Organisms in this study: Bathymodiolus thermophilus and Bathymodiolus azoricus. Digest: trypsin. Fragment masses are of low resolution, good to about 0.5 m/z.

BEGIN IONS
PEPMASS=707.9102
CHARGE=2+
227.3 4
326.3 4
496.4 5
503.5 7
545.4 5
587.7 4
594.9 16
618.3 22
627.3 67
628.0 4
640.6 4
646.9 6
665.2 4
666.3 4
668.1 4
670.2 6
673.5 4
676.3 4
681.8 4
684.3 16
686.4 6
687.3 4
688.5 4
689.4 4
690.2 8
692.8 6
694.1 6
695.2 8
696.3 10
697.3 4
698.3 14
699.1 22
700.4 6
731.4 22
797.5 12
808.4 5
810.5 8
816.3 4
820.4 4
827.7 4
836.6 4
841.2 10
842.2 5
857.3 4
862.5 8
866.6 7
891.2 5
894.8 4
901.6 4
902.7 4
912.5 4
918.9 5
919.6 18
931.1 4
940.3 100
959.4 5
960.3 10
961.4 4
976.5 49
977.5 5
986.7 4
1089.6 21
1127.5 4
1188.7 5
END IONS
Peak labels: y_5 = 618.3, y_6 = 731.4, y_7 = 862.5, y_8 = 919.6, y_9 = 976.5, y_10 = 1089.6, y_10(2+) = 545.4, y_11 = 1188.7, y_11(2+) = 594.9, b_2 = 227.3, b_3 = 326.3, b_5 = 496.4, b_7 = 684.3, b_8 = 797.5, b_9 = 912.5, y_8-H2O = 901.6, y_9-NH3 = 959.4, prec-H2O(2+) = 699.1, y_9 M+1 = 977.5
Proposed peptide: LLVLGGMIDNTIR, near certain
PTMs: none
Calculated monoisotopic mass: 1413.8014 Da
Error: +3.2 ppm
Explained intensity: 38%
Backbone bonds with an ion: 8 of 12
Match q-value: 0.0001
Residues the ladder does not order: N10-R13